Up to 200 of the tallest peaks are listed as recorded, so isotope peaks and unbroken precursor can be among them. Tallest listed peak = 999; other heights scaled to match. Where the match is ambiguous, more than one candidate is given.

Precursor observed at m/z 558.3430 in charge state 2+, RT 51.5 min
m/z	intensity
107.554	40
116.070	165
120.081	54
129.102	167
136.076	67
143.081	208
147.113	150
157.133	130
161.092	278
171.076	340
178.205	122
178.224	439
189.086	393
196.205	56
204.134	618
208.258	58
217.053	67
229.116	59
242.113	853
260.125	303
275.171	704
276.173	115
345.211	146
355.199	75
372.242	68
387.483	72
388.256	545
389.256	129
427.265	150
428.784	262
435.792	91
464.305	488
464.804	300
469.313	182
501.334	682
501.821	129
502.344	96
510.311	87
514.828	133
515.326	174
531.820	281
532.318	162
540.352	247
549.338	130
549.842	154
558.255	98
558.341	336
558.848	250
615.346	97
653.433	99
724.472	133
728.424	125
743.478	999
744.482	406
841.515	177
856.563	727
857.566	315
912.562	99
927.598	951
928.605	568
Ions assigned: 743.48 y6 | 927.60 y8 | 242.11 b3-H2O | 856.56 y7 | 275.17 y3 | 501.33 y5 | 204.13 y2 | 928.61 y8 isotope | 388.26 y4 | 464.31 y8²⁺ | 744.48 y6 isotope | 189.09 b2 | 171.08 b2-H2O | 558.34 prec²⁺ | 857.57 y7 isotope | 260.13 b3 | 464.80 y8²⁺ isotope | 161.09 a2 | 428.78 y7²⁺ | 558.85 prec²⁺ isotope | 540.35 int. ALK[GG]I | 469.31 int. LK[GG]I | 841.52 b7 | 129.10 y1-H2O | 549.84 prec-H2O²⁺ isotope | 427.27 int. ALK[GG] | 147.11 y1 | 514.83 y9²⁺ | 549.34 prec-H2O²⁺ | 389.26 y4 isotope | 728.42 b6 | 276.17 y3 isotope | 615.35 b5 | 355.20 b4-H2O | 372.24 y6²⁺
Proposed sequence: STALK[GG]ILAGK
ID confidence: almost certain
Other candidates: nothing close
Elemental formula: C49H90N14O15
Theoretical neutral mass: 1114.6710 Da
Explained intensity: 80%
Bonds covered: 9 of 9
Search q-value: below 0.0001
Organism: Homo sapiens
Measured neutral mass: 1114.671 Da
Residues the ladder does not order: none

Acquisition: The specimen is from Homo sapiens. The sample: strain: HEK293T; material: cells; extract: K-ε-GG ubiquitin remnant peptide enrichment. Proteolysis was carried out with trypsin. Instrument used: Orbitrap Fusion Lumos. Fragmentation used: HCD.